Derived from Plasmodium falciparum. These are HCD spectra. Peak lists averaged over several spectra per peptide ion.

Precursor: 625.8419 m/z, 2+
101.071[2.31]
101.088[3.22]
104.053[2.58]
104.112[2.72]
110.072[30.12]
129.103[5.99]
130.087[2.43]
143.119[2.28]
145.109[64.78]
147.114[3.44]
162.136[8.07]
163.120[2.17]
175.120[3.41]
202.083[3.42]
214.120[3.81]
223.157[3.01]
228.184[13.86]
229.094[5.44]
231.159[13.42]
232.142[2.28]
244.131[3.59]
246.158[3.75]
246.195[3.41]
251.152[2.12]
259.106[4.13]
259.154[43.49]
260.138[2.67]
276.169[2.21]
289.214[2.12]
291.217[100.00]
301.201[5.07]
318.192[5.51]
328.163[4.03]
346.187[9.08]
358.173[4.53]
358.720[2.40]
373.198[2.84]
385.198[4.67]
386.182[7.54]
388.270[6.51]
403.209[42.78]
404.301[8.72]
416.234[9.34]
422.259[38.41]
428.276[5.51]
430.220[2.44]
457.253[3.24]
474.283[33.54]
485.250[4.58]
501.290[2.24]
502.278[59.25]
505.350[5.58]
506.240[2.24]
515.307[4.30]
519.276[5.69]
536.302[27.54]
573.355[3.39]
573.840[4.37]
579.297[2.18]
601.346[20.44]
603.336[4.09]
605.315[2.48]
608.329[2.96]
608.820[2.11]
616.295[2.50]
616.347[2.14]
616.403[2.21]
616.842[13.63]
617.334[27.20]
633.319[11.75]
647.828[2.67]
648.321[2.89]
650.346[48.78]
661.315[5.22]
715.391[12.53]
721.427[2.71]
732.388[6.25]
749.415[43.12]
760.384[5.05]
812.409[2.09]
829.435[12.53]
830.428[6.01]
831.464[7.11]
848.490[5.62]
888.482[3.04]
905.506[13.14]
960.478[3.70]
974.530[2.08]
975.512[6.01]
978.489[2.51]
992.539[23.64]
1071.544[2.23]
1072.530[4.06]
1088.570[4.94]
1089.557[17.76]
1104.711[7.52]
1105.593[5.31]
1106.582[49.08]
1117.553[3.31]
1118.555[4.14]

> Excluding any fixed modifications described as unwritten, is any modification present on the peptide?
Yes, namely an iTRAQ 4-plex tag on the N-terminus and an iTRAQ 4-plex tag on K9.

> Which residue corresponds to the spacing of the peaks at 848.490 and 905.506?
Peak-to-peak difference 57.016; matches glycine (G), residue mass 57.021.

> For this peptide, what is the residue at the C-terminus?
Residue: lysine (K).

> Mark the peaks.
[(291.217, "y_1 +K[iTRAQ4plex]"), (422.259, "y_2 +M"), (536.302, "y_3 +N"), (650.346, "y_4 +N"), (749.415, "y_5 +V"), (848.490, "y_6 +V"), (905.506, "y_7 +G"), (992.539, "y_8 +S"), (259.154, "b_1 +[iTRAQ4plex]-N"), (346.187, "b_2 +S"), (403.209, "b_3 +G"), (502.278, "b_4 +V"), (601.346, "b_5 +V"), (715.391, "b_6 +N"), (829.435, "b_7 +N"), (960.478, "b_8 +M"), (519.276, "y_3-NH3"), (633.319, "y_4-NH3"), (732.388, "y_5-NH3"), (831.464, "y_6-NH3"), (416.234, "y_6-NH3^2"), (888.482, "y_7-NH3"), (974.530, "y_8-H2O"), (975.512, "y_8-NH3"), (385.198, "b_3-H2O"), (386.182, "b_3-NH3"), (485.250, "b_4-NH3"), (812.409, "b_7-NH3"), (231.159, "a_1"), (318.192, "a_2"), (474.283, "a_4"), (573.355, "a_5"), (616.842, "parent-H2O^2"), (617.334, "parent-NH3^2"), (214.120, "int(VN)"), (229.094, "int(NN)"), (244.131, "int(SGV)"), (328.163, "int(VNN)"), (104.053, "imm M"), (145.109, "cleaved tag"), (830.428, "b_7 M+1")]

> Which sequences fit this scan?
[iTRAQ4plex]-NSGVVNNMK[iTRAQ4plex] 99%

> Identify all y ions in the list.
y1, y2, y3, y4, y5, y6, y7 and y8.